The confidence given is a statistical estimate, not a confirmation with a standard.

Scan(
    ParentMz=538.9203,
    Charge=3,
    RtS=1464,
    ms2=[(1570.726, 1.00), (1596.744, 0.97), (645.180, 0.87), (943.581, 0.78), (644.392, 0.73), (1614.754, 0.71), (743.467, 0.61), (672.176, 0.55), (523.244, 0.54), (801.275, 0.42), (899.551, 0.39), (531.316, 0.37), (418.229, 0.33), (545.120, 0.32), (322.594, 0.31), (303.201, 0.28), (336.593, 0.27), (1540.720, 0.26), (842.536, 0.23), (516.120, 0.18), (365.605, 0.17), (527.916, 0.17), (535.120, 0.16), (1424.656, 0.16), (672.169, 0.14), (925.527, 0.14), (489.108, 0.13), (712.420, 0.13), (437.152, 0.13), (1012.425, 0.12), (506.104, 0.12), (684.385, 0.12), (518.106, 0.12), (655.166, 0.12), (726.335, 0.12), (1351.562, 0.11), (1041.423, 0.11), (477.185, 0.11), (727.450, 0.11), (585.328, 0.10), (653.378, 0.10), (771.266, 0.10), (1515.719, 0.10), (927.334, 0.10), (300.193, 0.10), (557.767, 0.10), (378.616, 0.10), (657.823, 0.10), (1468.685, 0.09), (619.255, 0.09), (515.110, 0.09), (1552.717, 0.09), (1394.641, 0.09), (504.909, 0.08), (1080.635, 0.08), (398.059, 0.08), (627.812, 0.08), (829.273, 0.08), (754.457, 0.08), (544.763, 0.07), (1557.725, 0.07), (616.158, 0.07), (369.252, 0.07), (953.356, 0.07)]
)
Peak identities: 300.19 TVV internal; 303.20 y3; 336.59 b6++; 398.06 b4; 418.23 y4; 477.19 b9-H2O++; 531.32 y5; 535.12 b5; 644.39 y6; 672.17 b6; 743.47 y7; 842.54 y8; 943.58 y9; 953.36 b9-H2O; 1080.64 y10; 1351.56 b13-H2O; 1468.69 y13-H2O; 1540.72 y14-NH3; 1557.73 y14; 1614.75 precursor
First choice: GAESHHTVVLIDGVK with an iron(III) ion in place of three protons (+52.911 Da) (unlocalised)
Estimated confidence: 0.90
Taxon: Caulobacter vibrioides
Neutral mass: 1613.739 Da

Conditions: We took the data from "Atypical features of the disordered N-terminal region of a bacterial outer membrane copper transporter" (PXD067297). This one is from Caulobacter vibrioides NA1000. The peptides come from proteins digested with trypsin. MS/MS acquired on timsTOF Pro.